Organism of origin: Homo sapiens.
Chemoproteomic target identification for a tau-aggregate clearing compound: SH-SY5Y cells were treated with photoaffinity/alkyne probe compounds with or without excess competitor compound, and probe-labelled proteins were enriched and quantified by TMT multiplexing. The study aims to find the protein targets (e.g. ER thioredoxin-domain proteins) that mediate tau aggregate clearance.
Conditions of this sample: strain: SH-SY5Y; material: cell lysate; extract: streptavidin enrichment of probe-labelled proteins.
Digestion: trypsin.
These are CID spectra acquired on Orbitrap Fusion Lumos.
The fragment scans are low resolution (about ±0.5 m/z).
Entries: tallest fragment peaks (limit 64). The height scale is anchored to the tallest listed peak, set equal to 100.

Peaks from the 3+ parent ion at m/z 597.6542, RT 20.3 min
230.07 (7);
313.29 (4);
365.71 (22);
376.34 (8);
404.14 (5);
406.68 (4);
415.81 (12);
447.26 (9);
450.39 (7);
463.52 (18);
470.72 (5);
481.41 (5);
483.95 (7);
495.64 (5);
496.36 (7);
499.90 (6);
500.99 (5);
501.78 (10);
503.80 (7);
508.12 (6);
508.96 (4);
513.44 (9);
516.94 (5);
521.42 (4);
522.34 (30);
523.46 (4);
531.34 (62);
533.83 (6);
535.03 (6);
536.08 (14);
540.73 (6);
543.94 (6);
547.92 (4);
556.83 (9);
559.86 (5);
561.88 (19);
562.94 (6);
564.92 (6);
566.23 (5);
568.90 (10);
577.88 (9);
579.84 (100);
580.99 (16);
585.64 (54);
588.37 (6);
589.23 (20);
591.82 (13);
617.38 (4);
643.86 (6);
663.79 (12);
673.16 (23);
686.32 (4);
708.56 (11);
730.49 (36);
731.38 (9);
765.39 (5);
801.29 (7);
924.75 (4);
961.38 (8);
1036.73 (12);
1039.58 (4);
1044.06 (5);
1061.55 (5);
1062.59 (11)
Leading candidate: K(+229.16)GAEGSAC(+57.02)APGEAK(+229.16)
Match probability: 0.80
Other candidates: (+229.16)-KGAEGSAC(+57.02)APGEAK(+229.16) 0.15
Localization is not certain.
Protein's organism: Homo sapiens
Assigned peaks (best match):
- 579.84: b10^2+
- 531.34: b9^2+
- 730.49: y5
- 522.34: b9-H2O^2+
- 673.16: b12^2+
- 365.71: y5^2+
- 589.23: y10^2+
- 591.82: p-H2O^3+
- 663.79: b12-H2O^2+
- 415.81: b7^2+
- 708.56: b13^2+ or y13-H2O^2+
- 731.38: y5 M+1
- 447.26: y2
- 376.34: y1
- 961.38: y7
- 481.41: y7^2+
- 516.94: y8^2+
- 1061.55: b9